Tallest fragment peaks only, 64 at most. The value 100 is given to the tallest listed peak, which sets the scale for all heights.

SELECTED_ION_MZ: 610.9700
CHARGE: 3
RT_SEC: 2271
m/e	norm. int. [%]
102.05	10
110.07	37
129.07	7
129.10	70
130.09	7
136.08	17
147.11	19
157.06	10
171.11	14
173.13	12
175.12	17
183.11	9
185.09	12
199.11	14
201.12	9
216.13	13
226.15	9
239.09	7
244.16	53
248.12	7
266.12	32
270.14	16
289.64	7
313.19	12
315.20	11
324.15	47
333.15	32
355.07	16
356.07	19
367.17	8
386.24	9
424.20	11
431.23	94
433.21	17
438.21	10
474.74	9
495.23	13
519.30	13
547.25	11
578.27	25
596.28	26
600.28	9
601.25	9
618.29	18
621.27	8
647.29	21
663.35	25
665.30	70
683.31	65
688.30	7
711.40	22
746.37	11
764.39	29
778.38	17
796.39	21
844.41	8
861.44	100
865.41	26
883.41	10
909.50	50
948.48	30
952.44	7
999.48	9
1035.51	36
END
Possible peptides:
1) HQTAGTSLSSPTYNAAPK (0.99)
Modifications: none; Elemental formula: C78H123N23O28; Mass error: -1.4 ppm; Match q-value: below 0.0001; Protein match: NTF2 domain-containing protein (AXG93_1593s1500, A0A176WNK1); Residues: 258-275; Species: Marchantia polymorpha; Observed mass: 1829.888 Da
Peak identities: y1 +K 147.11 | y2 +P 244.16 | y3 +A 315.20 | y4 +A 386.24 | y6 +YN 663.35 | y7 +T 764.39 | y8 +P 861.44 | y8 2+ 431.23 | y9 +S 948.48 | y9 2+ 474.74 | y10 +S 1035.51 | b2 +HQ 266.12 | b3 +T 367.17 | b4 +A 438.21 | b5 +G 495.23 | b5 2+ 248.12 | b6 +T 596.28 | b7 +S 683.31 | b8 +L 796.39 | y1-H2O 129.10 | y1-NH3 130.09 | y2-H2O 226.15 | y7-H2O 746.37 | y8-NH3 844.41 | b6-H2O 578.27 | b6-H2O 2+ 289.64 | b7-H2O 665.30 | b7-H2O 2+ 333.15 | b8-H2O 778.38 | b9-H2O 865.41 | b9-H2O 2+ 433.21 | b10-H2O 952.44 | int AG 129.07 | int PT-CO 171.11 | int SL-CO 173.13 | int SL-H2O 183.11 | int SP 185.09 | int PT 199.11 | int SL 201.12 | int PTYNA 547.25 | int PTYNAA 618.29 | Imm-H 110.07 | Imm-Y 136.08

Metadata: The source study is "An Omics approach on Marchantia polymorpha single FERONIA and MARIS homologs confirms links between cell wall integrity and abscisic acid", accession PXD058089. Species sampled: Marchantia polymorpha. Experimental condition: run type: fraction series; material: thallus with rhizoids; pooled conditions: Tak-1, Tak-2, Mpfer-1, Mpmri-1; extract: strong cation exchange fractionation; fraction: SCX fraction 8. Protease for the digest: trypsin. Spectra from Q Exactive Plus, fragmentation method HCD.